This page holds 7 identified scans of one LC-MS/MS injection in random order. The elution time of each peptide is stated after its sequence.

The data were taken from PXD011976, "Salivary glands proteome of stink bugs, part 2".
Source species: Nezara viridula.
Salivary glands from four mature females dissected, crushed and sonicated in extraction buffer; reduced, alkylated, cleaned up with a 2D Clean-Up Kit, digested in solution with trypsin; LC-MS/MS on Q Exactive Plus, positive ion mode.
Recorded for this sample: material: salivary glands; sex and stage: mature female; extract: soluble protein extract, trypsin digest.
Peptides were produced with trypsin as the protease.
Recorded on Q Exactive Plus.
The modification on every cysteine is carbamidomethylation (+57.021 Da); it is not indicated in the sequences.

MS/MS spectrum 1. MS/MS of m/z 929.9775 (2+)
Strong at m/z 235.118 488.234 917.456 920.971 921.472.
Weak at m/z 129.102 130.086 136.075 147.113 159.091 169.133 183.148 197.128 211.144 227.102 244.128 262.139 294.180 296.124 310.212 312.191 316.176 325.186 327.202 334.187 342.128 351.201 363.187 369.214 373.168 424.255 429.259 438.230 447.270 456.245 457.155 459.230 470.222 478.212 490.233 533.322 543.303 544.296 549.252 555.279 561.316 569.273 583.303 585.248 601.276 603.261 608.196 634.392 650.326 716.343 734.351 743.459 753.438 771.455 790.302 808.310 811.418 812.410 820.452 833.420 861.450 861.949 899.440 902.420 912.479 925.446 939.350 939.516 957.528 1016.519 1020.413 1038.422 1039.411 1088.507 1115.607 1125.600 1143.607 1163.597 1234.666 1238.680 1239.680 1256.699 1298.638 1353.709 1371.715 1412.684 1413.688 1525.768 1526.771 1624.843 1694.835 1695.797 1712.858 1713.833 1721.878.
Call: HPVINPIWWIDPEDK, probability 0.99
Peak labels:
- y4, 488.234
- p-NH3 2+, 921.472
- p-H2O 2+, 920.971
- b2, 235.118
- b3-H2O, 316.176
- b11-H2O, 1353.709
- y2, 262.139
- b11, 1371.715
- y10, 1298.638
- y5, 603.261
- y7, 902.420
- internal-DPE, 342.128
- y14 2+ 13C, 861.949
- y13, 1624.843
- y11 13C, 1413.688
- y6, 716.343
- y12 13C, 1526.771
- y8, 1088.507
- b5, 561.316
- y11, 1412.684
- y12, 1525.768
- y14 2+, 861.450
- internal-PVIN, 424.255
- internal-PV, 197.128
- internal-PV-CO, 169.133
- b3, 334.187
- b7, 771.455
- b5-H2O, 543.303
- b8, 957.528
- y4-H2O, 470.222
- internal-PIWWID, 811.418
- y1, 147.113
- y14, 1721.878
- b4, 447.270
- imm. W, 159.091
- b10, 1256.699
- b10-H2O 13C, 1239.680
- b8-H2O, 939.516
- y1-NH3, 130.086
- internal-PE, 227.102
- b9-H2O, 1125.600
- b9, 1143.607
- internal-PVI, 310.212
- b7-H2O, 753.438
- y1-H2O, 129.102
- internal-DPED, 457.155
- b10-H2O, 1238.680
- b4-H2O, 429.259
- y3-H2O, 373.168
- internal-INP, 325.186
- internal-PI, 211.144
- internal-PIWW, 583.303
- b14, 1712.858
- internal-PI-CO, 183.148
- a5, 533.322
- internal-VIN, 327.202
- y5-H2O, 585.248
- a9, 1115.607
- internal-WWID, 601.276
- internal-PVINPI, 634.392
- y2-H2O, 244.128
- a7, 743.459
- b14-NH3, 1695.797
- b14-H2O, 1694.835
RT (min): 53.4

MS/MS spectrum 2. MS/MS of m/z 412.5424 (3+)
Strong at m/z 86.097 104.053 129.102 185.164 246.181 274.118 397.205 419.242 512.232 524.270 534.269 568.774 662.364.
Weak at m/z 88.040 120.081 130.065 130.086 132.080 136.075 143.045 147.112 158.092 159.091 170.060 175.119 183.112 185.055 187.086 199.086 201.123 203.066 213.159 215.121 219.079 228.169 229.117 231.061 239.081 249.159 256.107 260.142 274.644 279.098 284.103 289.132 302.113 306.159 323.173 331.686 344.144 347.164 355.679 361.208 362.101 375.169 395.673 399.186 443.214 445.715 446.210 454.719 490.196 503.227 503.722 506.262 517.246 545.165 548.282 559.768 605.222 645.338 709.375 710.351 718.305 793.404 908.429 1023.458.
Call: VIDDMKDIMR, probability 0.99
Peak labels:
- imm. L/I, 86.097
- y8 2+, 512.232
- a2, 185.164
- y4, 534.269
- y9 2+, 568.774
- y5, 662.364
- y6 2+, 397.205
- y3, 419.242
- imm. M, 104.053
- y7 2+, 454.719
- y1, 175.119
- internal-IDD, 344.144
- y6, 793.404
- b2, 213.159
- y7, 908.429
- y5 2+, 331.686
- y8, 1023.458
- internal-DD, 231.061
- y8-NH3 2+, 503.722
- y2, 306.159
- internal-ID, 229.117
- internal-ID-CO, 201.123
- internal-MK, 260.142
- y8-H2O 2+, 503.227
- internal-DD-CO, 203.066
- imm. D, 88.040
- y9-H2O 2+, 559.768
- y5-NH3 2+, 323.173
- y4-NH3, 517.246
- internal-DMK, 375.169
- y2-NH3, 289.132
- y1-NH3, 158.092
- internal-DDM, 362.101
- y7-NH3 2+, 446.210
- b4, 443.214
- y7-H2O 2+, 445.715
- internal-DDMK, 490.196
- y5-NH3, 645.338
RT (min): 27.8

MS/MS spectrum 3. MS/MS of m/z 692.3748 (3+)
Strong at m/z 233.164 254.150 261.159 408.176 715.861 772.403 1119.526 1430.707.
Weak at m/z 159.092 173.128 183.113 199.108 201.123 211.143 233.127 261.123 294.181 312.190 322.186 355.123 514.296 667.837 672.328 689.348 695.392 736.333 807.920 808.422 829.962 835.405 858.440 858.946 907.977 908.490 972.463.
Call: FIVTALPTIFHVNNGEFR, probability 0.99
Peak labels:
- a2, 233.164
- y12 2+, 715.861
- b2, 261.159
- y12, 1430.707
- y9, 1119.526
- y13 2+, 772.403
- y8, 972.463
- y7, 835.405
- y16 2+, 907.977
- y15 2+, 858.440
- y2, 322.186
- internal-LPT, 312.190
- y6, 736.333
- y14 2+ 13C, 808.422
- internal-VT-H2O, 183.113
- internal-LPT-H2O, 294.181
- internal-VT, 201.123
- internal-PT, 199.108
- y14 2+, 807.920
- internal-LP, 211.143
- b5-H2O, 514.296
- internal-VT-CO, 173.128
RT (min): 54.0

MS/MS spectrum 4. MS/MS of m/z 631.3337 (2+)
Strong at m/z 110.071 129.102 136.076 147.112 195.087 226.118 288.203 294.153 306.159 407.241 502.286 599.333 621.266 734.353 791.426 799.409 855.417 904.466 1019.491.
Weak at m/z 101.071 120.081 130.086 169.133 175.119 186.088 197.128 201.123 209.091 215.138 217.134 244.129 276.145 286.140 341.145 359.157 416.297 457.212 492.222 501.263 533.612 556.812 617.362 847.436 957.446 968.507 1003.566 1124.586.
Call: HGVIPLSTYM[Oxidation]K, probability 0.98
Peak labels:
- y1-H2O, 129.102
- imm. H, 110.071
- p-CH4SO 2+, 599.333
- b2, 195.087
- b3, 294.153
- imm. Y, 136.076
- b4, 407.241
- y1, 147.112
- y7, 855.417
- y7-CH4SO, 791.426
- b3-H2O, 276.145
- y1-NH3, 130.086
- b9, 968.507
- y10, 1124.586
- b6, 617.362
- y3, 457.212
Probably mixed in: DKDGLLEADMR (2+, m/z 631.81): y1 175.119, b2 244.129, y2 306.159, b3 359.157, y4 492.222, y5 621.266, b9 957.446
RT (min): 24.4

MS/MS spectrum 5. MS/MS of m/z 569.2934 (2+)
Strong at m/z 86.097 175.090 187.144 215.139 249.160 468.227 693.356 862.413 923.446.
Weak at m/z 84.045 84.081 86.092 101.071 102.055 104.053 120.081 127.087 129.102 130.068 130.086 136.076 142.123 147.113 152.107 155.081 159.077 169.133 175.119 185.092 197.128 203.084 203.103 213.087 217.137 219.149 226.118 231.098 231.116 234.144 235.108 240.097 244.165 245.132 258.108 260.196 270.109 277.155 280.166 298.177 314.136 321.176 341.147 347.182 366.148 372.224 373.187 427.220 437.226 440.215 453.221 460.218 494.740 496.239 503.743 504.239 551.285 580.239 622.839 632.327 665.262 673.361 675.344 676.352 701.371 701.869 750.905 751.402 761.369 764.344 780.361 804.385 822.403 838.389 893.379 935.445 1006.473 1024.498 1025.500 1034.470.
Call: LTTEPQFSSK, probability 0.99
Peak labels:
- y6, 693.356
- imm. L/I, 86.097
- y8, 923.446
- a2, 187.144
- b2, 215.139
- b3-H2O, 298.177
- y1, 147.113
- y6 2+, 347.182
- y9 13C, 1025.500
- internal-TE, 231.098
- y9, 1024.498
- internal-TT, 203.103
- b2-H2O, 197.128
- y7, 822.403
- y1-H2O, 129.102
- internal-TE-H2O, 213.087
- y8-H2O 2+, 453.221
- internal-PQ, 226.118
- y7-H2O, 804.385
- internal-TT-H2O, 185.092
- internal-FS, 235.108
- y1-NH3, 130.086
- y3, 321.176
- imm. F, 120.081
- y9-H2O, 1006.473
- y9-NH3 2+, 504.239
- imm. E, 102.055
- internal-PQF, 373.187
- y2, 234.144
- imm. K-NH3, 84.081
- imm. Q, 101.071
- imm. E-H2O, 84.045
- internal-PQFS, 460.218
- y6-H2O, 675.344
- y9-H2O 2+, 503.743
- b4-H2O, 427.220
RT (min): 19.3

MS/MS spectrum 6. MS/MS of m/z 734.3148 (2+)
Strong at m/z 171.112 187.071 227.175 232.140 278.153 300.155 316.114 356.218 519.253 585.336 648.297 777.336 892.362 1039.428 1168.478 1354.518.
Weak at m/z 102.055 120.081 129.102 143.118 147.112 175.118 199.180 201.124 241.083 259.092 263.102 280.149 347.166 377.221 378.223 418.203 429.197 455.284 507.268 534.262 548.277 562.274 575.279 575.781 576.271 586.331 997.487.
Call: LGEEFDEETADGR, probability 0.99
Peak labels:
- y9, 1039.428
- y8, 892.362
- y2, 232.140
- y7, 777.336
- y5, 519.253
- b2, 171.112
- y10, 1168.478
- y6, 648.297
- internal-GEE, 316.114
- b3, 300.155
- y12, 1354.518
- internal-GE, 187.071
- imm. E, 102.055
- internal-EE, 259.092
- y4, 418.203
- b4, 429.197
- y3, 347.166
- b5, 576.271
- imm. F, 120.081
- y1, 175.118
- internal-EE-H2O, 241.083
- internal-FD, 263.102
- a2, 143.118
RT (min): 23.2

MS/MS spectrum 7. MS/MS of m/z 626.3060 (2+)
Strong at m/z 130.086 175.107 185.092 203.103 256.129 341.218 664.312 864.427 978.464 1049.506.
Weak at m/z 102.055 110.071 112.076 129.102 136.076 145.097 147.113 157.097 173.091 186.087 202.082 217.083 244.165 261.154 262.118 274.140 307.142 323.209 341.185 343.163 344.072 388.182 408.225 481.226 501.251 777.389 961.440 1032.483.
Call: TTANSIYCPPK, probability 0.99
Peak labels:
- y3, 341.218
- a2, 175.107
- y5, 664.312
- y9, 1049.506
- b2-H2O, 185.092
- y7, 864.427
- b2, 203.103
- y8, 978.464
- y1-NH3, 130.086
- b3-H2O, 256.129
- y6, 777.389
- y4, 501.251
- y2, 244.165
- y1-H2O, 129.102
- y9-NH3, 1032.483
- y1, 147.113
- internal-AN, 186.087
- internal-TA, 173.091
- y8-NH3, 961.440
- y3-H2O, 323.209
- imm. Y, 136.076
- b4, 388.182
- internal-NS, 202.082
- y8-NH3 2+, 481.226
- b3, 274.140
- internal-TA-CO, 145.097
RT (min): 19.6